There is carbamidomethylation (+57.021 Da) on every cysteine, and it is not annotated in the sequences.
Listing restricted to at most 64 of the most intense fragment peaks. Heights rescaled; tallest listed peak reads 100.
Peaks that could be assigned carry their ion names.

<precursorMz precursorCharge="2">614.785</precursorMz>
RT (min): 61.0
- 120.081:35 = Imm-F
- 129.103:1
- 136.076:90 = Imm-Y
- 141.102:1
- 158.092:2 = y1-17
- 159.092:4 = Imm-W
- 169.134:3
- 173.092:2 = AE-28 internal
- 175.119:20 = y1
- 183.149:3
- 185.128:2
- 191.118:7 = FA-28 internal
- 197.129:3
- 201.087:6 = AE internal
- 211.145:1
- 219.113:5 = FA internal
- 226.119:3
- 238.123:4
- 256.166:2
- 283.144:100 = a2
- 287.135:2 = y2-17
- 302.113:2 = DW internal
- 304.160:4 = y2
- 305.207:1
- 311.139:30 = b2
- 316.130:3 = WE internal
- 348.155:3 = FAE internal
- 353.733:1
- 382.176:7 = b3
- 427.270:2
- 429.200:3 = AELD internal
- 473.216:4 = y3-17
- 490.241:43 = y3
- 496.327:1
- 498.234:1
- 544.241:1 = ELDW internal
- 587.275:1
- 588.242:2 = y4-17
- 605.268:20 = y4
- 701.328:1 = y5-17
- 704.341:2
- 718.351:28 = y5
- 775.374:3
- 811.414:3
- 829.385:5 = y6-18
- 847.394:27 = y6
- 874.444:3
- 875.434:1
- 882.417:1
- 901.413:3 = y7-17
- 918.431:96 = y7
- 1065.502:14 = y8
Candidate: YFAELDWER, probability 0.99
Mods: none
Chemical formula: C58H77N13O17
Calculated monoisotopic mass: 1227.5560 Da
Matched intensity: 93%
Order not fixed by the main ion series: none

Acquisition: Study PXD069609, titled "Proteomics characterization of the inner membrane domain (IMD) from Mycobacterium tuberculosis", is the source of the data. Sample: Mycobacterium tuberculosis TBR27. The sample: material: inner membrane domain fraction; medium: Middlebrook 7H9 with OADC. Peptides were produced with trypsin as the protease. The data come from Q Exactive.